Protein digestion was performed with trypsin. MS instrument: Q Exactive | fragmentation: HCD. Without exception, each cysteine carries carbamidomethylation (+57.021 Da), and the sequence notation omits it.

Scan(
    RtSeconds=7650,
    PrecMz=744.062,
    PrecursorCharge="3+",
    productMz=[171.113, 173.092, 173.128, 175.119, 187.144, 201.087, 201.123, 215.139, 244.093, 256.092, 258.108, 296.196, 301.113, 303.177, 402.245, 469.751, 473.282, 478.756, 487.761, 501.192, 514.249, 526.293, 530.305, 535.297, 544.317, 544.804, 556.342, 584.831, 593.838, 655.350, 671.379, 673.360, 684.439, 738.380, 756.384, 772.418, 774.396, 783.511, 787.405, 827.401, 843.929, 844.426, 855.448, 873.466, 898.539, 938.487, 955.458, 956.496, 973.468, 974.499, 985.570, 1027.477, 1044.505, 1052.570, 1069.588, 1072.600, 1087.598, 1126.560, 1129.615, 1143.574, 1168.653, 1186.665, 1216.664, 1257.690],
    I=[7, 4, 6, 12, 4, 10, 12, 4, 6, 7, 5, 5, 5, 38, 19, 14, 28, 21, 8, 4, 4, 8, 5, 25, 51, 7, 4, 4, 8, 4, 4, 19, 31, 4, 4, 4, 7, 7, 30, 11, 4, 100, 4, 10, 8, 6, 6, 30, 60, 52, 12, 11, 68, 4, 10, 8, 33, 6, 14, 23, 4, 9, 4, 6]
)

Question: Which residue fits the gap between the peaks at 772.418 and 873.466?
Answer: Gap 101.048: threonine (T), residue mass 101.048.

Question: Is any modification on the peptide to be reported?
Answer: No modifications to list.

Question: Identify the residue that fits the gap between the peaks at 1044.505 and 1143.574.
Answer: The two peaks differ by 99.069; this matches valine (V), residue mass 99.068.

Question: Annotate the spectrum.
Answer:
  175.119 y1
  303.177 y3
  402.245 y4
  473.282 y5
  544.317 y6
  673.360 y7
  787.405 y8
  844.426 y9
  973.468 y10
  1044.505 y11
  1143.574 y12
  201.123 b2
  556.342 b5
  772.418 b7
  873.466 b8
  487.761 b9(2+)
  1087.598 b10
  1186.665 b11
  593.838 b11(2+)
  843.929 b16(2+)
  655.350 y7-H2O
  827.401 y9-NH3
  955.458 y10-H2O
  1027.477 y11-NH3
  296.196 b3-H2O
  855.448 b8-H2O
  956.496 b9-H2O
  478.756 b9-H2O(2+)
  1069.588 b10-H2O
  535.297 b10-H2O(2+)
  1168.653 b11-H2O
  584.831 b11-H2O(2+)
  173.128 a2
  738.380 p-NH3(3+)
  171.113 int. VA
  173.092 int. AE-CO
  187.144 int. TI-CO
  201.087 int. AE
  215.139 int. TI
  244.093 int. NE
  258.108 int. AEG
  301.113 int. EGN

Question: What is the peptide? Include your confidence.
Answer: VTINKDTTTIVAEGNEAAVGAR
Match probability: 0.99

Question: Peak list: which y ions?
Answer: y1, y3, y4, y5, y6, y7, y8, y9, y10, y11 and y12.

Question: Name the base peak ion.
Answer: Assignment for m/z 844.426: y9, i.e. the last 9 residues (GNEAAVGAR), charge 1+.

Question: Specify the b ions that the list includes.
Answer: b2, b5, b7, b8, b9, b10, b11 and b16.